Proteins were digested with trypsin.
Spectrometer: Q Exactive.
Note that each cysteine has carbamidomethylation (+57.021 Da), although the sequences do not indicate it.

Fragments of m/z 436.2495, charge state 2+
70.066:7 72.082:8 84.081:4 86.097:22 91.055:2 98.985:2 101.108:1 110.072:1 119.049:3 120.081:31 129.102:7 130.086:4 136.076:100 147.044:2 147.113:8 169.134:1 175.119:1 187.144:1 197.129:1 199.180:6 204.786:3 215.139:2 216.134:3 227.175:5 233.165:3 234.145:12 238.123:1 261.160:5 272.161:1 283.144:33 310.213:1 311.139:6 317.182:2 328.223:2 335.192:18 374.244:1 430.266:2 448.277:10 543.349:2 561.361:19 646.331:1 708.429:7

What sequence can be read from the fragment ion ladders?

The 2+ precursor ion, m/z 436.2495, has neutral mass 870.484 Da.

y series, C-terminal end first, starting from the mass of water plus a proton (19.018):
y1 147.113: +128.095 = K
y2 234.145: +87.032 = S
y3 335.192: +101.047 = T
y4 448.277: +113.085 = L/I
y5 561.361: +113.084 = L/I
y6 708.429: +147.068 = F
What remains between the final y ion and the whole peptide (MH+)? 163.06 = Y

The peptide assignment is YFLLTSK, for which the calculated mass is 870.485 Da. The ladders do not distinguish L from I.

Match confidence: firm
Ions assigned: 147.113 = y1; 234.145 = y2; 335.192 = y3; 448.277 = y4; 561.361 = y5; 708.429 = y6; 311.139 = b2; 129.102 = y1-H2O; 130.086 = y1-NH3; 216.134 = y2-H2O; 317.182 = y3-H2O; 430.266 = y4-H2O; 543.349 = y5-H2O; 283.144 = a2; 187.144 = int LT-CO; 197.129 = int LT-H2O; 199.180 = int LL-CO; 215.139 = int LT; 227.175 = int LL; 233.165 = int FL-CO; 261.160 = int FL; 310.213 = int LLT-H2O; 328.223 = int LLT; 374.244 = int FLL; 84.081 = imm. K-NH3; 86.097 = imm. L/I; 101.108 = imm. K; 120.081 = imm. F; 136.076 = imm. Y